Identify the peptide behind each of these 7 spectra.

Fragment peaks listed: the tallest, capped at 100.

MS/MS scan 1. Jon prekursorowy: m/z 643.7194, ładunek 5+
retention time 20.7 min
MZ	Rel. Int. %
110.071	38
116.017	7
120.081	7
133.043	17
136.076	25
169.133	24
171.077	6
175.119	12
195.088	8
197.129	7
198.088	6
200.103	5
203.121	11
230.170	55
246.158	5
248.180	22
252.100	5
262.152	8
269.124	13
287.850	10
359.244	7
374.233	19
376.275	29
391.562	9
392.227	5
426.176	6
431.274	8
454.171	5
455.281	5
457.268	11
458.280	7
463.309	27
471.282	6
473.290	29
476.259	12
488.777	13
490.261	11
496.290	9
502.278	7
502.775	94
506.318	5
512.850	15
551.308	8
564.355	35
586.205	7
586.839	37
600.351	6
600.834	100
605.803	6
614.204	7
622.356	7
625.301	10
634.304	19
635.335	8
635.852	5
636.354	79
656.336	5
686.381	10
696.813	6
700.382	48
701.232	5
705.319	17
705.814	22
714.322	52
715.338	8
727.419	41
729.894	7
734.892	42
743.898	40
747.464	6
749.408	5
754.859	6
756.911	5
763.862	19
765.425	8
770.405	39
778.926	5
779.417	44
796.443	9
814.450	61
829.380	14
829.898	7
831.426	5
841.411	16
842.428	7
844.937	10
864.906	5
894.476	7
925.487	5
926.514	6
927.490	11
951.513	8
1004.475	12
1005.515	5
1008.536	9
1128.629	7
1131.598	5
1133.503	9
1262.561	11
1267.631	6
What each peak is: 376.275 -> y1, 463.309 -> y2, 564.355 -> y3, 727.419 -> y4, 814.450 -> y5, 951.513 -> y6, 476.259 -> y6++, 1008.536 -> y7, 605.803 -> y9++, 1267.631 -> y10, 634.304 -> y10++, 714.322 -> y11++, 763.862 -> y12++, 829.380 -> y13++, 864.906 -> y14++, 747.464 -> b2, 374.233 -> b2++, 502.775 -> b4++, 551.308 -> b5++, 600.834 -> b6++, 636.354 -> b7++, 700.382 -> b8++, 743.898 -> b9++, 779.417 -> b10++, 844.937 -> b11++, 894.476 -> b12++, 359.244 -> y1-NH3, 796.443 -> y5-H2O, 625.301 -> y10-H2O++, 705.319 -> y11-H2O++, 705.814 -> y11-NH3++, 754.859 -> y12-H2O++, 734.892 -> b9-H2O++, 770.405 -> b10-H2O++, 169.133 -> PV-CO internal, 195.088 -> GH internal, 197.129 -> PV internal, 200.103 -> AQ internal, 110.071 -> imm. H, 133.043 -> imm. C(cam), 136.076 -> imm. Y, 230.170 -> tag ion
Sequences that fit:
1. (+229.16)-C(+57.02)K(+229.16)PC(+57.02)PVAQSAMVC(+57.02)GSDGHSYTSK(+229.16), 0.99
Elemental formula: C126[13C]12H223N34[15N]3O42S4 | Observed mass: 3213.561 Da

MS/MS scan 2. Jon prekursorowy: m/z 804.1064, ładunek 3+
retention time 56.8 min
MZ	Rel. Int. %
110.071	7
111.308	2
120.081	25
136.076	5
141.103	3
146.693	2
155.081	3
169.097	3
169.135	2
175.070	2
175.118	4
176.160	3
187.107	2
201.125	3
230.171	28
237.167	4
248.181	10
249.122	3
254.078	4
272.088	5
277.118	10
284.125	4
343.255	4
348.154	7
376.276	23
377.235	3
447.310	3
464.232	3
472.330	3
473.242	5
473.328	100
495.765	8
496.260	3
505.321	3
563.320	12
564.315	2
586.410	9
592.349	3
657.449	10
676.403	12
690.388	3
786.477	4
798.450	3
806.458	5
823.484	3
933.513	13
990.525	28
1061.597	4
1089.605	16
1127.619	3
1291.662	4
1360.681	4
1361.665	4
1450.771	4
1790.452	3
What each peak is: 376.276 -> y1, 473.328 -> y2, 237.167 -> y2++, 586.410 -> y3, 657.449 -> y4, 786.477 -> y5, 377.235 -> b1, 563.320 -> b2, 676.403 -> b3, 933.513 -> b5, 990.525 -> b6, 1089.605 -> b7, 1291.662 -> b9, 1360.681 -> b10-H2O, 1361.665 -> b10-NH3, 1061.597 -> a7, 169.097 -> SV-H2O internal, 175.070 -> SS internal, 187.107 -> SV internal, 249.122 -> FE-CO internal, 277.118 -> FE internal, 348.154 -> FEA internal, 120.081 -> imm. F, 230.171 -> tag ion
Sequences that fit:
1. (+229.16)-FWLEQGVDSSVFEALPK(+229.16), 0.99
Elemental formula: C108[13C]8H174N22[15N]2O31 | Observed mass: 2409.297 Da

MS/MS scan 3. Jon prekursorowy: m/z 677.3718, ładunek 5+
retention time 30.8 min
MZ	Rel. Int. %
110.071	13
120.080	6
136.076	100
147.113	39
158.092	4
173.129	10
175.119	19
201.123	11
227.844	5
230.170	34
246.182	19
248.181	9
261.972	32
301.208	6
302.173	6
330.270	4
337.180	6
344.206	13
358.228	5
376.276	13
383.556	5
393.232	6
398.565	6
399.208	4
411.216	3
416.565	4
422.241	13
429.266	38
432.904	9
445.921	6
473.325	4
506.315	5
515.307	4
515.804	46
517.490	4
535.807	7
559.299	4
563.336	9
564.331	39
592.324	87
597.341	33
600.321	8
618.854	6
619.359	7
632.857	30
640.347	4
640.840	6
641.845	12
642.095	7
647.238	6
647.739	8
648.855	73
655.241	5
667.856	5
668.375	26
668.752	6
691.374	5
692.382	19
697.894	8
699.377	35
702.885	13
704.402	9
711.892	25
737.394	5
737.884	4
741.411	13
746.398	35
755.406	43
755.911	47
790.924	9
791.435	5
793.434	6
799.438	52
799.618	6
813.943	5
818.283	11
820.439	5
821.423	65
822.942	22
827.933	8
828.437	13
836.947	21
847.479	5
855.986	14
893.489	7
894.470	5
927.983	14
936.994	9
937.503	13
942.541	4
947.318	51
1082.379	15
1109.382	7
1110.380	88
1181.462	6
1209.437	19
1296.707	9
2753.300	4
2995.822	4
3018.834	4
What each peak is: 175.119 -> y1, 399.208 -> y3, 942.541 -> y5, 535.807 -> y6++, 600.321 -> y7++, 1296.707 -> y8, 648.855 -> y8++, 432.904 -> y8+++, 699.377 -> y9++, 755.911 -> y10++, 799.438 -> y11++, 855.986 -> y12++, 937.503 -> y13++, 358.228 -> b1, 559.299 -> b3, 515.804 -> b5++, 597.341 -> b6++, 632.857 -> b7++, 668.375 -> b8++, 711.892 -> b9++, 755.406 -> b10++, 836.947 -> b11++, 893.489 -> b12++, 936.994 -> b13++, 158.092 -> y1-NH3, 640.347 -> y8-NH3++, 790.924 -> y11-NH3++, 847.479 -> y12-NH3++, 702.885 -> b9-H2O++, 746.398 -> b10-H2O++, 827.933 -> b11-H2O++, 828.437 -> b11-NH3++, 927.983 -> b13-H2O++, 173.129 -> LS-CO internal, 201.123 -> LS internal, 302.173 -> SLT internal, 110.071 -> imm. H, 136.076 -> imm. Y, 230.170 -> tag ion
Sequences that fit:
1. (+229.16)-QSNNK(+229.16)YAASSYLSLTPEQWK(+229.16)SHR, 0.90
Elemental formula: C142[13C]12H239N38[15N]3O44 | Observed mass: 3381.823 Da

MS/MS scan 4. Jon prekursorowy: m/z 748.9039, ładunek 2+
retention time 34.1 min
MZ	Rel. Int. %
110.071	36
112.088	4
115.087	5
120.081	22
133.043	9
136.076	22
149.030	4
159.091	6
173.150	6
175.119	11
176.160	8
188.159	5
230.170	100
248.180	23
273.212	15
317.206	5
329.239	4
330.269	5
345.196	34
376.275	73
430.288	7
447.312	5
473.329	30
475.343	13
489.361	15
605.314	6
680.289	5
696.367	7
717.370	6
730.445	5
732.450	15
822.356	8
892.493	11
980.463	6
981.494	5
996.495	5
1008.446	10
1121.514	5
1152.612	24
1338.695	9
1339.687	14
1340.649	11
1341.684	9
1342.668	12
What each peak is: 376.275 -> y1, 489.361 -> y2, 732.450 -> y4, 892.493 -> y5, 1152.612 -> y7, 345.196 -> b1, 605.314 -> b3, 822.356 -> b5, 1008.446 -> b6, 1121.514 -> b7, 317.206 -> a1, 133.043 -> imm. C(cam), 136.076 -> imm. Y, 159.091 -> imm. W, 230.170 -> tag ion
Sequences that fit:
1. (+229.16)-DPYC(+57.02)GWIK(+229.16), 0.99
Elemental formula: C64[13C]8H107N13[15N]2O17S | Observed mass: 1495.793 Da

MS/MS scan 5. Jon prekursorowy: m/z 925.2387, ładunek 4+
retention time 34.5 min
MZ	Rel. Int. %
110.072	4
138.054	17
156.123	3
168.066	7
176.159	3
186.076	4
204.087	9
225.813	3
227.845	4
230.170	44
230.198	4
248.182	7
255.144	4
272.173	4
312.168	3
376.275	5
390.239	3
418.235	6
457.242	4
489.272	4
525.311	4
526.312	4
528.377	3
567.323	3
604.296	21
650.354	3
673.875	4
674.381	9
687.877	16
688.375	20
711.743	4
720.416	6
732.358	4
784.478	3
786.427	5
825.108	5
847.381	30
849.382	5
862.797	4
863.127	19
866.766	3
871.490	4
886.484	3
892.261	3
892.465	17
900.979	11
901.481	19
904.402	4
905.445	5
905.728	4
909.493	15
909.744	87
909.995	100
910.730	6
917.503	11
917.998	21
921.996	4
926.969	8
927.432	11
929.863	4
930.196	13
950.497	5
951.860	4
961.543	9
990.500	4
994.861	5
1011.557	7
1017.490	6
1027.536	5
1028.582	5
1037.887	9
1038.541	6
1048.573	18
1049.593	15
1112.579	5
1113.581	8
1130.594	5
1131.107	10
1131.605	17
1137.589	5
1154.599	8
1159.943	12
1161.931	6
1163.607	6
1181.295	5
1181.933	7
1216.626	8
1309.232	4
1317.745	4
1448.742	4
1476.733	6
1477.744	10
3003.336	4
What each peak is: 272.173 -> y2, 1112.579 -> y10, 418.235 -> b2, 489.272 -> b3, 604.296 -> b4, 732.358 -> b5, 847.381 -> b6, 904.402 -> b7, 1017.490 -> b8, 687.877 -> b9++, 900.979 -> b13++, 862.797 -> b18+++, 255.144 -> y2-NH3, 312.168 -> y3-NH3, 961.543 -> y9-CH4SO, 1163.607 -> y11-CH4SO, 1476.733 -> y14-CH4SO, 892.465 -> b13-NH3++, 390.239 -> a2, 230.170 -> tag ion, 688.375 -> b9++ isotope, 901.481 -> b13++ isotope, 1477.744 -> y14-CH4SO isotope
Sequences that fit:
1. (+229.16)-GMADQDGLK(+229.16)PTIDK(+229.16)PSEDSPPLEM(+15.99)LGPR, 0.90
Elemental formula: C151[13C]12H268N37[15N]3O52S2 | Observed mass: 3696.926 Da

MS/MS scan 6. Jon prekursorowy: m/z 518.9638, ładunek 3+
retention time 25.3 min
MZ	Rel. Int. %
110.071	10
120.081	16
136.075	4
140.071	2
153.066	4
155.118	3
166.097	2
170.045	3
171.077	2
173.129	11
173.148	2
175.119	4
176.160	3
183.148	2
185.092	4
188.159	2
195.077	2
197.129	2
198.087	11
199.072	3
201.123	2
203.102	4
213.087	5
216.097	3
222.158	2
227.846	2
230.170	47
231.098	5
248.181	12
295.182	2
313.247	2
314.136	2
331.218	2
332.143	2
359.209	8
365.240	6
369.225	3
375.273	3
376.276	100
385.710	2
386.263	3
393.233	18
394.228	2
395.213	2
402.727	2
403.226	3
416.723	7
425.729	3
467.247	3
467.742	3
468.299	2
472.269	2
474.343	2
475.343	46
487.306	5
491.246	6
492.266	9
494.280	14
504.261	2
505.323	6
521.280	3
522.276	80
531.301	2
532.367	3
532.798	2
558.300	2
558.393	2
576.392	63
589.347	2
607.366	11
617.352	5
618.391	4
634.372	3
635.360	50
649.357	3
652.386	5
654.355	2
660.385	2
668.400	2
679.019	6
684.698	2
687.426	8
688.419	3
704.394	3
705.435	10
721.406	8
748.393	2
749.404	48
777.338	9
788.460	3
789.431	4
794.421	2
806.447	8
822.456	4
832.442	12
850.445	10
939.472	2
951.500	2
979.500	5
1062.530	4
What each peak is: 376.276 -> y1, 475.343 -> y2, 576.392 -> y3, 705.435 -> y4, 393.233 -> b1, 522.276 -> b2, 635.360 -> b3, 749.404 -> b4, 850.445 -> b5, 979.500 -> b6, 687.426 -> y4-H2O, 504.261 -> b2-H2O, 617.352 -> b3-H2O, 832.442 -> b5-H2O, 1062.530 -> b7-H2O, 365.240 -> a1, 494.280 -> a2, 607.366 -> a3, 721.406 -> a4, 822.456 -> a5, 951.500 -> a6, 173.129 -> TV-CO internal, 198.087 -> NT-H2O internal, 201.123 -> TV internal, 203.102 -> TE-CO internal, 213.087 -> TE-H2O internal, 216.097 -> NT internal, 231.098 -> TE internal, 314.136 -> TET-H2O internal, 332.143 -> TET internal, 136.075 -> imm. Y, 230.170 -> tag ion
Sequences that fit:
1. (+229.16)-YELNTETVK(+229.16), 0.99
Elemental formula: C64[13C]8H117N13[15N]2O22 | Observed mass: 1553.870 Da

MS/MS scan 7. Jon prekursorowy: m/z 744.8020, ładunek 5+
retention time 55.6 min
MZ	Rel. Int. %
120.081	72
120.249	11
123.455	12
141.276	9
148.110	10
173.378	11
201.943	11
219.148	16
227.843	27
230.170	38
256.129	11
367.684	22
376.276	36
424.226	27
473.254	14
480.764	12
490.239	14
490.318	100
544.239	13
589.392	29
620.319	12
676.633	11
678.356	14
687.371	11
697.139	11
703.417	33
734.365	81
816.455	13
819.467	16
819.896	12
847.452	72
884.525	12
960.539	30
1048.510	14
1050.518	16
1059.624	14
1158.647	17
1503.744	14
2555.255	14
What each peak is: 376.276 -> y1, 490.318 -> y2, 589.392 -> y3, 703.417 -> y4, 1158.647 -> y9, 473.254 -> b2, 620.319 -> b3, 734.365 -> b4, 847.452 -> b5, 960.539 -> b6, 1059.624 -> b7, 256.129 -> PAS internal, 120.081 -> imm. F, 230.170 -> tag ion
Sequences that fit:
1. (+229.16)-DQFNLIVFSTEATQWRPSLVPASAENVNK(+229.16), 0.90
Elemental formula: C162[13C]8H265N41[15N]2O50 | Observed mass: 3718.974 Da

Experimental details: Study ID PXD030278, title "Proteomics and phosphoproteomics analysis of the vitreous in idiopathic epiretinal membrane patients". Sampled organism(s): Homo sapiens. The study characterizes the vitreous proteome and phosphoproteome of patients with idiopathic epiretinal membrane, compared with patients with idiopathic macular hole as controls, to find fibrosis-related biomarkers and therapeutic targets. Samples were TMT-labelled and pooled, with parallel reaction monitoring used for verification. Experimental condition: material: vitreous humor. The digesting enzyme was trypsin. Instrument and fragmentation method: Orbitrap Exploris 480, HCD.